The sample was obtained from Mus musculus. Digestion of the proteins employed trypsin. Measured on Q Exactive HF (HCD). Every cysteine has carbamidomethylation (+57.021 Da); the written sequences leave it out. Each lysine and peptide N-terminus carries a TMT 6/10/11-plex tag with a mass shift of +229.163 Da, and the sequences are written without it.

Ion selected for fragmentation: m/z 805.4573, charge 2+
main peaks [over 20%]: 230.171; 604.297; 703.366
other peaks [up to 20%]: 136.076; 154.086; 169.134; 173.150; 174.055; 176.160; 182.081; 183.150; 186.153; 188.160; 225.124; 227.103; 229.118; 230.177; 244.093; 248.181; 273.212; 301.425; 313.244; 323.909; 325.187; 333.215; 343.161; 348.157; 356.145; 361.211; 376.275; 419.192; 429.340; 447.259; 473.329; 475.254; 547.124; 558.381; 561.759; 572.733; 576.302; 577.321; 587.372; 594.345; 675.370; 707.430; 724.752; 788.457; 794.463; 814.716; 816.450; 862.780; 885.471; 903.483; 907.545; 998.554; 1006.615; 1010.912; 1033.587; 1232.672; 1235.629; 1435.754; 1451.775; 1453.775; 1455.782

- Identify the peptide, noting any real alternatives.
  1) MNEVISLW(diox)K	fairly high

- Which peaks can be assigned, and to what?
  229.118 [EV internal], 230.171 [cleaved tag], 244.093 [NE internal], 333.215 [a1], 343.161 [NEV internal], 361.211 [b1], 376.275 [y1], 419.192 [SLW(diox) internal], 447.259 [a2], 475.254 [b2], 576.302 [a3], 577.321 [y2-17], 594.345 [y2], 604.297 [b3], 675.370 [a4], 703.366 [b4], 707.430 [y3], 788.457 [a5], 794.463 [y4], 816.450 [b5], 885.471 [b6-18], 903.483 [b6], 907.545 [y5], 998.554 [b7-18], 1006.615 [y6], 1232.672 [y8-17]